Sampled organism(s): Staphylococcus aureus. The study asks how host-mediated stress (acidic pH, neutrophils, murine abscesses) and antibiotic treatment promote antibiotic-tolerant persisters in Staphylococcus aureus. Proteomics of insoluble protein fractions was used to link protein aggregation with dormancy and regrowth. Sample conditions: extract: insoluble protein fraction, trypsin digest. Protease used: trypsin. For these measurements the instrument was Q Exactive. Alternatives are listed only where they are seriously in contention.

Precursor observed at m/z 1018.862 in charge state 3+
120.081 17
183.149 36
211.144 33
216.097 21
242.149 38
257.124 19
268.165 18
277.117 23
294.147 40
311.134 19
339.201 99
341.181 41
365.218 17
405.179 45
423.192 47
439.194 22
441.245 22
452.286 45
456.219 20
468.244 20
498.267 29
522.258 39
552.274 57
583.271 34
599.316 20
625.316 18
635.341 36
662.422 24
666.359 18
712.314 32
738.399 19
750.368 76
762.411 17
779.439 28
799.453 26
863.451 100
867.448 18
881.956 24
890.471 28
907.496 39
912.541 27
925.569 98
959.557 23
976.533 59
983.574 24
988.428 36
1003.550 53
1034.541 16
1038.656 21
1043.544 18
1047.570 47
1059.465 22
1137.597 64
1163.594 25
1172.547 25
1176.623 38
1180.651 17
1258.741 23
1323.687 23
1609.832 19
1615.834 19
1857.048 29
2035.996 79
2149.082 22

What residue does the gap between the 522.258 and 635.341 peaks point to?
Here the gap is 113.083, a match for leucine or isoleucine (L/I) with its residue mass of 113.084.

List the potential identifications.
LQANAAPIQLPIGAEDEFEAIIDLVEM(ox)K, probability 0.99

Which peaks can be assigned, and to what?
294.15 is y2, 423.19 is y3, 522.26 is y4, 635.34 is y5, 750.37 is y6, 863.45 is y7, 976.53 is y8, 1047.57 is y9, 1176.62 is y10, 1323.69 is y11, 242.15 is b2, 498.27 is b5, 666.36 is b7, 779.44 is b8, 907.50 is b9, 277.12 is y2-NH3, 405.18 is y3-H2O, 799.45 is y7-CH4SO, 912.54 is y8-CH4SO, 983.57 is y9-CH4SO, 552.27 is b6-NH3, 762.41 is b8-NH3, 890.47 is b9-NH3, 1003.55 is b10-NH3, 183.15 is internal-PI-CO, 211.14 is internal-PI, 257.12 is internal-ANA, 268.17 is internal-PIG, 339.20 is internal-PIQ, 452.29 is internal-PIQL, 468.24 is internal-PIGAE, 583.27 is internal-PIGAED, 662.42 is internal-PIQLPI, 120.08 is immonium F

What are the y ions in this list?
y2, y3, y4, y5, y6, y7, y8, y9, y10 and y11.

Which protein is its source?
Elongation factor G (fusA, P68790), residues 155 to 182 (shared; other genes: 1).